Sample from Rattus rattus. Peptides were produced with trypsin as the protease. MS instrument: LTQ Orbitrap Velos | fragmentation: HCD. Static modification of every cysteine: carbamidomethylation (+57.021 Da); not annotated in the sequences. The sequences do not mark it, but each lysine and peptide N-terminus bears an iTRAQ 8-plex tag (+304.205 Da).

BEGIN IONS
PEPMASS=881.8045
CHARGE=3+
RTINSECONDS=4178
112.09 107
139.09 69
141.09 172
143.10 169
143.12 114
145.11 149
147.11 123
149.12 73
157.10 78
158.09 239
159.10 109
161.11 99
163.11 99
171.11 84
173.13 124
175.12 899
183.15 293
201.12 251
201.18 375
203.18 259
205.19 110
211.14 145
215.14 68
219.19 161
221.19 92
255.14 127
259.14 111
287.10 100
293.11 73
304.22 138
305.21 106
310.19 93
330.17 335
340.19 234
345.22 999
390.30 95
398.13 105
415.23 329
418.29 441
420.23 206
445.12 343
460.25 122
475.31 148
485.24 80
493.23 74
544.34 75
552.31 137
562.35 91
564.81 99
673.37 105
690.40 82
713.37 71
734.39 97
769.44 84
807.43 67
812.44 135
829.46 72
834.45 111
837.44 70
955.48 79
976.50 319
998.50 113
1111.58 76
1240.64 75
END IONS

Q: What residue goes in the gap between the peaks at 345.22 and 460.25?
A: A residue mass of 115.03, that of aspartate (D), matches the observed gap of 115.03.

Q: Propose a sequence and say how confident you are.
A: LGSQGGGDLSPLELADVNRDGLR, confident

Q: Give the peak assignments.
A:
- 345.22: y(3)
- 175.12: y(1)
- 418.29: b(1)
- 415.23: y(7)++
- 976.50: b(8)
- 183.15: int(PL-CO)
- 201.12: int(LS)
- 158.09: y(1)-NH3
- 340.19: int(PLE)
- 475.31: b(2)
- 211.14: int(PL)
- 812.44: y(7)-NH3
- 173.13: int(LS-CO)
- 460.25: y(4)
- 143.12: int(GL-CO)
- 998.50: y(9)-NH3
- 834.45: y(15)++
- 112.09: Imm-R-NH3
- 305.21: whole tag
- 287.10: int(GGGD)
- 564.81: y(10)++
- 734.39: y(13)++
- 390.30: a(1)
- 562.35: b(3)
- 171.11: int(GL)
- 485.24: int(DVNR)
- 1111.58: y(10)-NH3
- 544.34: b(3)-H2O
- 829.46: y(7)
- 713.37: y(6)-NH3

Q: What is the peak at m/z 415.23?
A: The ion at m/z 415.23 is y(7)++, corresponding to the last 7 residues (VNRDGLR), charge 2+.

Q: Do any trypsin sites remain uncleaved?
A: The sequence shows 1: after R19.